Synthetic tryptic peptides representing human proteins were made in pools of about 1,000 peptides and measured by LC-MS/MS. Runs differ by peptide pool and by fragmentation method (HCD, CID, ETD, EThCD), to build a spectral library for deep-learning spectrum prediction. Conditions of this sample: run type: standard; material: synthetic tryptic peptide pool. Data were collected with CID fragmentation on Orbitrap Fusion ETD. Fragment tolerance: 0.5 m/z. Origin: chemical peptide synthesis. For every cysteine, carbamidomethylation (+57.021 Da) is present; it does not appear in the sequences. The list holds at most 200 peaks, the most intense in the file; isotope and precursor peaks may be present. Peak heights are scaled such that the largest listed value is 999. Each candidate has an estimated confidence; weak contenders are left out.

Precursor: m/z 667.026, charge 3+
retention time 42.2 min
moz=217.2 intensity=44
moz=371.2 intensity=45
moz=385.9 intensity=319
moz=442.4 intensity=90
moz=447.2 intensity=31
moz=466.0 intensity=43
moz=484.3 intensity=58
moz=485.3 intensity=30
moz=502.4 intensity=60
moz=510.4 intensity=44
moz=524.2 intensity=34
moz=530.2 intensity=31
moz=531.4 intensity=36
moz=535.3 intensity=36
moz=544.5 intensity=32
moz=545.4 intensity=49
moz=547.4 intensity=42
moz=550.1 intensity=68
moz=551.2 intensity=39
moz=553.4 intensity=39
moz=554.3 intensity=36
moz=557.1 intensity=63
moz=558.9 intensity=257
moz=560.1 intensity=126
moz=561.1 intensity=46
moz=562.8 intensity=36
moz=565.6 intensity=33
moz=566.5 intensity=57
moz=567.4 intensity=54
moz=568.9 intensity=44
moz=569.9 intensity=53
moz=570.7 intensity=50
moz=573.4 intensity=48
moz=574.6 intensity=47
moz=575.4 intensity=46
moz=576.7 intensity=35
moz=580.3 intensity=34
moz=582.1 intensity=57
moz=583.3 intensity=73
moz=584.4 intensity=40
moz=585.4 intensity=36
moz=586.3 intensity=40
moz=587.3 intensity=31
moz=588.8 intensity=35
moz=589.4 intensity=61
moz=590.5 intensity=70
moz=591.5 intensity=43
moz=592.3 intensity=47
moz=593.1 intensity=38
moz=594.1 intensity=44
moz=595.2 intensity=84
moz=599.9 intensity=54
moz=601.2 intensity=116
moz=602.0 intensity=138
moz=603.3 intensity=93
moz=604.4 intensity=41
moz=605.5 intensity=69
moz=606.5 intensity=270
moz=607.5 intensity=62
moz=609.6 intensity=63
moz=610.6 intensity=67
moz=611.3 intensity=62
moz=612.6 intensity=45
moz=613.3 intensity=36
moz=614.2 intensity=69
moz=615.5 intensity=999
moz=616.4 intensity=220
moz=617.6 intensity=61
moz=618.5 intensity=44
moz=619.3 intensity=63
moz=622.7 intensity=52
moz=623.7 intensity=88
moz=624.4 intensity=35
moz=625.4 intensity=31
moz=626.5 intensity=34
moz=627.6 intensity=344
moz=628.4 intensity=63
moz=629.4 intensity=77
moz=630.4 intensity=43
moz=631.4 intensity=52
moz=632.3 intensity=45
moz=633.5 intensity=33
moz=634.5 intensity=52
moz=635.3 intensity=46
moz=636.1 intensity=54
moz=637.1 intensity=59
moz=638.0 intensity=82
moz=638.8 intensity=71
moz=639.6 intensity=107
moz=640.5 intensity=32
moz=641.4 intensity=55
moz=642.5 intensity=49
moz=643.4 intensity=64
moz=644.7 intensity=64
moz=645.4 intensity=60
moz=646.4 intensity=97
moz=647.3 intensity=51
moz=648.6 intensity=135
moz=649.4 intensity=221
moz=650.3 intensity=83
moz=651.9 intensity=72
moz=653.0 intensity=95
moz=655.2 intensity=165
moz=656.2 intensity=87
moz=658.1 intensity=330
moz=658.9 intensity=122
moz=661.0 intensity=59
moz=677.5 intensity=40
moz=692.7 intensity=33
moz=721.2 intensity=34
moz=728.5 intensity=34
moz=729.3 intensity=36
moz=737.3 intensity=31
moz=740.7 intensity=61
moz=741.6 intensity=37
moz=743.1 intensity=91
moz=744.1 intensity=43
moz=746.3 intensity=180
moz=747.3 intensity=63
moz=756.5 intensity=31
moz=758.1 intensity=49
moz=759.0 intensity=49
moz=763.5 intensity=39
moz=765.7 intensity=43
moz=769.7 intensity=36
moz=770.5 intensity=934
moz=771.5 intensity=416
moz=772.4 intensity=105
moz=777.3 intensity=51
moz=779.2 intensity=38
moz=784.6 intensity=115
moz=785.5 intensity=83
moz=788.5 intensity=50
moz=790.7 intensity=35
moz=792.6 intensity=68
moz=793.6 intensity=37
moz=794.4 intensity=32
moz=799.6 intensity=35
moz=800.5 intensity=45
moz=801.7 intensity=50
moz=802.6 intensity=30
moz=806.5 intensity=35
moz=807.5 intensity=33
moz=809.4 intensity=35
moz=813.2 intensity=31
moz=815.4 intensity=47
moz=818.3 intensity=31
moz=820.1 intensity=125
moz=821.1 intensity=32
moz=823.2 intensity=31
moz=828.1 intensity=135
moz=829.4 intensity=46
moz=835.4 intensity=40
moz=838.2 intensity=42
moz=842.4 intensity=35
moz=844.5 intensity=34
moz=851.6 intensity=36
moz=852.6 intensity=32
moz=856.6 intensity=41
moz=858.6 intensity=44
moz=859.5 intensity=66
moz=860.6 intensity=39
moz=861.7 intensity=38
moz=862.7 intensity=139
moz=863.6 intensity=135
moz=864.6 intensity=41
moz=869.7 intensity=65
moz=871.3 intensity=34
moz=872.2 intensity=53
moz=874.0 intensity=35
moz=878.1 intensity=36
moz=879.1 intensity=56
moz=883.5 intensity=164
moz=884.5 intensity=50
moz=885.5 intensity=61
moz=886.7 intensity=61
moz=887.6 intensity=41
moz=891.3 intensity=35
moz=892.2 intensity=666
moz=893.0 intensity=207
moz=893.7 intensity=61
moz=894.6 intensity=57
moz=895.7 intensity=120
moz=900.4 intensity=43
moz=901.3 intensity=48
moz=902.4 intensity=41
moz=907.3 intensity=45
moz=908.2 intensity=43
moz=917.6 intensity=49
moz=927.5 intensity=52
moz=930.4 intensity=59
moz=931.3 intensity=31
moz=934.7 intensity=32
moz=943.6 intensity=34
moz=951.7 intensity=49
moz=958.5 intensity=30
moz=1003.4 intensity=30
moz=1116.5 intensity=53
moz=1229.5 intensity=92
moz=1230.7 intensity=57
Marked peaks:
  447.2 y4+
  770.5 y7+ +PII
  385.9 y7++
  883.5 y8+ +L
  442.4 y8++
  627.6 y11++ +PCI
  784.6 y14++ +SKV
  820.1 y15++ +A
  892.2 y17++ +GS
  595.2 y17+++
  746.3 b8+
  1003.4 b10+ +PC
  1116.5 b11+ +I
  558.9 b11++
  1229.5 b12+ +L
  615.5 b12++
  606.5 b12-H2O++
  747.3 b8+ isotope
  771.5 y7+ isotope
  884.5 y8+ isotope
  1230.7 b12+ isotope
Candidate: SEGSASKVPCILPIIENGK
Certainty: very high
Mods: only the fixed ones
Matched intensity: 34%
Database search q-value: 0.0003
Specificity: one end was not made by the enzyme
Residues whose order the peaks leave open: S1-E2, G3-S4, S6-V8, P9-C10, P13-I15, E16-K19